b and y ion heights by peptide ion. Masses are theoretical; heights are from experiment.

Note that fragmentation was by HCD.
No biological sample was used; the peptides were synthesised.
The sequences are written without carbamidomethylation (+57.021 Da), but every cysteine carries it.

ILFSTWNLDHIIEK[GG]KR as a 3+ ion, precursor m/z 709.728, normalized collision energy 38
175.1190 (1.00) (y1); 787.4785 (0.87) (y5); 1037.6215 (0.81) (y7); 227.1754 (0.77) (b2); 900.5625 (0.63) (y6);
951.0051 (0.58) (y14^2); 1152.6484 (0.51) (y8); 674.3944 (0.49) (y4); 545.3518 (0.45) (y3); 877.4708 (0.43) (y13^2);
690.3913 (0.36) (y10^2); 783.4310 (0.31) (y11^2); 1379.7754 (0.31) (y10); 833.9548 (0.23) (y12^2); 519.3143 (0.20) (y7^2);
1265.7324 (0.17) (y9); 633.3699 (0.15) (y9^2); 576.8278 (0.13) (y8^2)

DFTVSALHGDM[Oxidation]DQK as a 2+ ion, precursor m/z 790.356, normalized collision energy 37
263.1026 (1.00) (b2); 364.1503 (0.58) (b3); 709.2821 (0.35) (y6); 846.3411 (0.33) (y7); 147.1128 (0.25) (y1);
275.1714 (0.25) (y2); 1117.4943 (0.23) (y10); 537.2337 (0.16) (y4); 559.2507 (0.11) (y10^2); 1030.4623 (0.11) (y9);
550.2507 (0.10) (b5); 652.2607 (0.09) (y5); 959.4251 (0.09) (y8); 1043.4792 (0.09) (b10); 871.4308 (0.08) (b8)

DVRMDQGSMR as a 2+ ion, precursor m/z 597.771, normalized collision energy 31
540.2579 (1.00) (y9^2); 578.2715 (0.16) (y5); 617.2712 (0.13) (b5); 175.1190 (0.10) (y1); 824.3389 (0.05) (y7);
490.7237 (0.03) (y8^2); 502.2442 (0.03) (b4); 693.2985 (0.03) (y6); 889.3832 (0.03) (b8); 1020.4237 (0.03) (b9);
215.1026 (0.02) (b2); 371.2037 (0.01) (b3); 450.2129 (0.01) (y4)

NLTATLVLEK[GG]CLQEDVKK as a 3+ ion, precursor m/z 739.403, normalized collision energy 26
995.0379 (1.00) (y16^2); 944.5140 (0.33) (y15^2); 228.1343 (0.20) (b2); 908.9955 (0.19) (y14^2); 801.9296 (0.10) (y12^2);
752.3954 (0.08) (y11^2); 858.4717 (0.08) (y13^2); 329.1819 (0.06) (b3); 859.4883 (0.05) (y7); 1019.5190 (0.04) (y8);
746.4043 (0.03) (y6); 1503.7836 (0.03) (y11); 147.1128 (0.02) (y1); 275.2078 (0.02) (y2); 374.2762 (0.02) (y3);
489.3031 (0.02) (y4); 618.3457 (0.02) (y5); 631.3321 (0.02) (y9^2); 695.8534 (0.02) (y10^2); 1051.5800 (0.02) (y17^2);
1261.6569 (0.02) (y9); 1390.6995 (0.02) (y10)

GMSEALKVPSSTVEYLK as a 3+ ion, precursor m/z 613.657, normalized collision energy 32
1023.5357 (1.00) (y9); 512.2715 (0.29) (y9^2); 189.0692 (0.24) (b2); 825.9510 (0.20) (y15^2); 926.4829 (0.20) (y8);
839.4509 (0.19) (y7); 1122.6041 (0.17) (y10); 552.3028 (0.16) (y4); 816.4284 (0.16) (b8); 423.2602 (0.13) (y3);
651.3712 (0.13) (y5); 147.1128 (0.12) (y1); 752.4189 (0.10) (y6); 260.1969 (0.09) (y2); 276.1013 (0.09) (b3);
717.9138 (0.07) (y13^2); 589.2650 (0.06) (b6); 782.4351 (0.06) (y14^2); 625.8531 (0.05) (y11^2); 1250.6991 (0.04) (y11);
326.1892 (0.02) (y5^2); 476.1810 (0.02) (b5); 682.3952 (0.02) (y12^2); 717.3600 (0.02) (b7); 1000.5132 (0.02) (b10);
500.7602 (0.01) (b10^2); 561.8057 (0.01) (y10^2)

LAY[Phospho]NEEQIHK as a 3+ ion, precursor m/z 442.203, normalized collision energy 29
606.2582 (1.00) (y9^2); 147.1128 (0.78) (y1); 284.1717 (0.74) (y2); 542.2010 (0.41) (b4); 654.3569 (0.38) (y5);
570.7397 (0.34) (y8^2); 897.4424 (0.34) (y7); 671.2437 (0.33) (b5); 525.3143 (0.32) (y4); 397.2558 (0.31) (y3);
185.1284 (0.30) (b2); 783.3995 (0.23) (y6); 428.1581 (0.13) (b3); 449.2249 (0.08) (y7^2)

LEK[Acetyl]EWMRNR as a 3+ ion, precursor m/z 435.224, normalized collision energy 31
595.7904 (1.00) (y8^2); 531.2691 (0.73) (y7^2); 381.6950 (0.14) (y5^2); 446.2163 (0.12) (y6^2); 175.1190 (0.10) (y1);
243.1339 (0.02) (b2); 289.1619 (0.02) (y2)

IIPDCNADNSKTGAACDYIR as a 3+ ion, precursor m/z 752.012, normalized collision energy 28
1014.4309 (1.00) (y18^2); 227.1754 (0.16) (b2); 908.3911 (0.16) (y16^2); 1026.4673 (0.14) (y9); 925.4196 (0.13) (y8);
965.9045 (0.11) (y17^2); 451.2664 (0.07) (y3); 771.3543 (0.07) (y14^2); 797.3610 (0.07) (y6); 678.3223 (0.06) (y12^2);
828.3757 (0.06) (y15^2); 175.1190 (0.04) (y1); 726.3239 (0.04) (y5); 868.3982 (0.01) (y7)

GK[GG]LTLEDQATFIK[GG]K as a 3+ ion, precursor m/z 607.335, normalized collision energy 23
750.4509 (1.00) (y5); 649.4032 (0.66) (y4); 760.9196 (0.48) (y12^2); 821.4880 (0.47) (y6); 502.3347 (0.40) (y3);
500.2589 (0.29) (b8^2); 535.7775 (0.28) (b9^2); 413.2507 (0.27) (b3); 756.4250 (0.26) (b6); 300.1666 (0.25) (b2);
704.3776 (0.25) (y11^2); 375.7291 (0.24) (y5^2); 389.2507 (0.22) (y2); 586.3013 (0.20) (b10^2); 627.3824 (0.20) (b5);
871.4520 (0.16) (b7); 1070.5476 (0.16) (b9); 999.5106 (0.14) (b8); 147.1128 (0.12) (y1); 514.2984 (0.12) (b4);
532.7904 (0.12) (y8^2); 653.8537 (0.12) (y10^2); 411.2476 (0.11) (y6^2); 597.3117 (0.11) (y9^2); 837.4465 (0.11) (b13^2);
475.2769 (0.10) (y7^2); 436.2296 (0.09) (b7^2); 325.2052 (0.06) (y4^2); 1064.5735 (0.06) (y8); 949.5466 (0.05) (y7);
378.7162 (0.04) (b6^2); 1171.5953 (0.04) (b10); 659.8355 (0.03) (b11^2); 716.3776 (0.03) (b12^2); 1318.6637 (0.02) (b11)

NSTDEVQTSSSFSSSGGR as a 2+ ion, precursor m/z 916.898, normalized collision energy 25
1187.5287 (1.00) (y12); 1059.4701 (0.74) (y11); 958.4225 (0.57) (y10); 871.3904 (0.35) (y9); 1286.5972 (0.33) (y13);
646.2679 (0.26) (b6); 547.1995 (0.23) (b5); 550.2579 (0.22) (y6); 784.3584 (0.20) (y8); 1530.6666 (0.15) (y15);
697.3264 (0.14) (y7); 774.3264 (0.12) (b7); 875.3741 (0.11) (b8); 418.1569 (0.10) (b4); 463.2259 (0.10) (y5);
1415.6398 (0.10) (y14); 816.3608 (0.09) (y16^2); 202.0822 (0.08) (b2); 289.1619 (0.08) (y3); 376.1939 (0.07) (y4);
962.4061 (0.05) (b9); 1631.7144 (0.04) (y16); 303.1299 (0.02) (b3); 765.8370 (0.02) (y15^2); 859.8768 (0.02) (y17^2);
1370.5707 (0.02) (b13)